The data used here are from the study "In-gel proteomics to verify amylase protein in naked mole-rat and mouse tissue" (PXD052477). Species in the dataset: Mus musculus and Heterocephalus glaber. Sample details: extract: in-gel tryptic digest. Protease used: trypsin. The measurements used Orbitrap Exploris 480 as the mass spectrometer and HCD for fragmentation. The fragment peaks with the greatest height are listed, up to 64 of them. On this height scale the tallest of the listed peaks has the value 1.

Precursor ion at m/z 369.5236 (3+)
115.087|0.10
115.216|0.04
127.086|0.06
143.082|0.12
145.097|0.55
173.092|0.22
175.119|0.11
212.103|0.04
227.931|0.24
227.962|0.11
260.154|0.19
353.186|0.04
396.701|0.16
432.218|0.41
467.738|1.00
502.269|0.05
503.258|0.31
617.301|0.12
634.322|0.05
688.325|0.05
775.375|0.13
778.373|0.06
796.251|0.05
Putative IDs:
1. TAAASADSTRR [secure]
Modified residues: none
Calculated mass: 1105.5476 Da
Precursor error: +1.2 ppm
Backbone bonds with an ion: 8 of 10
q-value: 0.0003
Source protein: E2 NEDD8-conjugating enzyme (UBE2F, G5BHH0)
Protein positions: 19-29
Organism: Heterocephalus glaber
Assignments: 175.119 y1 +R; 260.154 y4^2 +STR; 634.322 y5 +D; 353.186 y6^2 +A; 396.701 y7^2 +S; 432.218 y8^2 +A; 467.738 y9^2 +A; 503.258 y10^2 +A; 173.092 b2 +TA; 502.269 y4-NH3; 617.301 y5-NH3; 775.375 y7-NH3; 145.097 a2; 115.087 internal AA-CO; 143.082 internal AA